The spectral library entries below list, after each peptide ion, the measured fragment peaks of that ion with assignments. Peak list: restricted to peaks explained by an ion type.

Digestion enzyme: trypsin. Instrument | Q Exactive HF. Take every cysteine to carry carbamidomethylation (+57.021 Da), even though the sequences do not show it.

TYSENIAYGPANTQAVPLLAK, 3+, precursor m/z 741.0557
(129.102, 0.19) = y1-H2O
(136.076, 0.32) = Y immonium
(147.113, 0.10) = y1
(155.082, 0.06) = int GP
(183.149, 0.06) = int PL-CO
(200.139, 0.11) = y2-H2O
(211.144, 0.11) = int PL
(216.098, 0.06) = int NT
(217.082, 0.09) = int SE
(218.150, 0.21) = y2
(226.119, 0.07) = int GPA
(228.135, 0.08) = int NI
(230.113, 0.07) = int TQ
(237.123, 0.60) = a2
(265.118, 0.21) = b2
(283.140, 0.10) = int PAN
(299.172, 0.08) = int NIA
(324.228, 0.12) = int PLL
(331.124, 0.14) = int SEN
(331.234, 0.15) = y3
(334.140, 0.06) = b3-H2O
(340.161, 0.11) = int GPAN
(384.188, 0.06) = int PANT
(395.266, 0.11) = int PLLA
(494.188, 0.06) = int YSEN
(541.370, 1.00) = y5
(578.206, 0.06) = b5-NH3
(603.352, 0.06) = y12-NH3^2
(611.861, 0.05) = y12^2
(640.378, 0.06) = y13^2
(640.439, 0.23) = y6
(690.308, 0.11) = b6-H2O
(691.295, 0.06) = b6-NH3
(708.321, 0.11) = b6
(711.477, 0.56) = y7
(762.331, 0.08) = b7-NH3
(779.357, 0.05) = b7
(822.503, 0.07) = y8-NH3
(839.531, 0.15) = y8
(940.582, 0.20) = y9
(999.440, 0.06) = b9
(1036.621, 0.05) = y10-H2O
(1054.624, 0.11) = y10
(1125.656, 0.07) = y11
(1204.697, 0.05) = y12-H2O
(1222.712, 0.06) = y12
(1262.714, 0.08) = y13-NH3
Certainty: almost certain

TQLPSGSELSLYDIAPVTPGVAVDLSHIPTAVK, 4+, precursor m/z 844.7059
(136.076, 0.36) = Y immonium
(147.113, 0.09) = y1
(169.133, 0.30) = int PV-CO
(197.128, 0.41) = int PV
(201.123, 0.24) = y4-NH3^2
(229.119, 0.07) = int DI
(230.113, 1.00) = b2
(254.150, 0.15) = int PGV
(268.166, 0.07) = int APV
(279.097, 0.18) = int YD
(280.165, 0.10) = int LPS-H2O
(298.176, 0.58) = int LPS
(325.187, 0.13) = b3-H2O
(343.197, 0.43) = b3
(369.213, 0.19) = int APVT
(392.181, 0.20) = int LYD
(424.256, 0.07) = int PGVAV
(458.187, 0.11) = int PSGSE
(479.214, 0.11) = int SLYD
(515.318, 0.73) = y5
(539.280, 0.08) = int PGVAVD
(551.319, 0.11) = int PVTPGV
(571.271, 0.19) = int PSGSEL
(601.012, 0.14) = y18^3
(601.346, 0.18) = y18^3 13C
(628.402, 0.10) = y6
(671.334, 0.07) = b7
(752.429, 0.99) = y15^2
(765.460, 0.07) = y7
(800.380, 0.13) = b8
(802.952, 0.52) = y16^2
(852.490, 0.16) = y8
(892.010, 0.07) = y18-H2O^2
(892.505, 0.09) = y18-NH3^2
(901.013, 0.83) = y18^2
(913.466, 0.16) = b9
(936.533, 0.22) = y19^2
(965.571, 0.12) = y9
(982.483, 0.23) = b10-H2O
(1000.493, 0.14) = b10
(1080.604, 0.19) = y10
(1095.567, 0.10) = b11-H2O
(1113.577, 0.14) = b11
(1179.671, 0.15) = y11
(1250.708, 0.28) = y12
(1391.667, 0.29) = b13
(1503.852, 0.58) = y15
Certainty: almost certain

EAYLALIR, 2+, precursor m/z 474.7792
(102.055, 0.11) = a1
(136.075, 0.77) = Y immonium
(157.133, 0.03) = int LA-CO
(158.092, 0.06) = y1-NH3
(173.092, 0.16) = a2
(175.119, 0.63) = y1
(183.076, 0.13) = b2-H2O
(185.128, 0.04) = int LA
(199.180, 0.04) = int LI-CO
(201.086, 0.16) = b2
(227.175, 0.04) = int LI
(271.176, 0.11) = y2-NH3
(288.202, 0.14) = y2
(346.139, 0.04) = b3-H2O
(401.286, 0.30) = y3
(459.223, 0.05) = b4-H2O
(472.322, 1.00) = y4
(585.407, 0.51) = y5
(748.467, 0.31) = y6
(819.505, 0.05) = y7
Certainty: almost certain

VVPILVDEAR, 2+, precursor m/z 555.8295
(102.055, 0.03) = E immonium
(158.092, 0.02) = y1-NH3
(171.148, 0.32) = a2
(175.118, 0.16) = y1
(183.148, 0.82) = int PI-CO
(197.127, 0.06) = int VP
(199.143, 0.17) = b2
(211.143, 0.47) = int PI
(246.155, 0.10) = y2
(296.195, 0.03) = b3
(324.227, 0.15) = int PIL
(375.197, 0.08) = y3
(456.759, 0.28) = y8^2
(490.224, 0.16) = y4
(589.291, 0.36) = y5
(702.375, 1.00) = y6
(815.460, 0.20) = y7
(912.509, 0.49) = y8
Certainty: almost certain

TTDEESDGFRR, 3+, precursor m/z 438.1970
(102.055, 0.08) = E immonium
(112.087, 0.09) = R-NH3 immonium
(120.081, 0.06) = F immonium
(158.092, 0.05) = y1-NH3
(175.107, 0.39) = a2
(175.118, 0.37) = y1
(185.092, 0.09) = b2-H2O
(189.087, 0.09) = int TD-CO
(199.071, 0.11) = int TD-H2O
(203.102, 0.23) = b2
(217.081, 0.24) = int TD
(245.076, 0.13) = int DE
(268.158, 0.75) = y4^2
(314.193, 0.05) = y2-NH3
(369.187, 0.21) = y6^2
(424.702, 0.06) = y7-H2O^2
(433.708, 0.22) = y7^2
(489.224, 0.17) = y8-H2O^2
(498.229, 0.66) = y8^2
(518.283, 0.10) = y4-NH3
(535.309, 0.08) = y4
(546.736, 0.06) = y9-H2O^2
(547.235, 0.10) = y9-NH3^2
(555.743, 1.00) = y9^2
(597.260, 0.06) = y10-H2O^2
(606.266, 0.43) = y10^2
(633.305, 0.07) = y5-NH3
(720.337, 0.10) = y6-NH3
Certainty: almost certain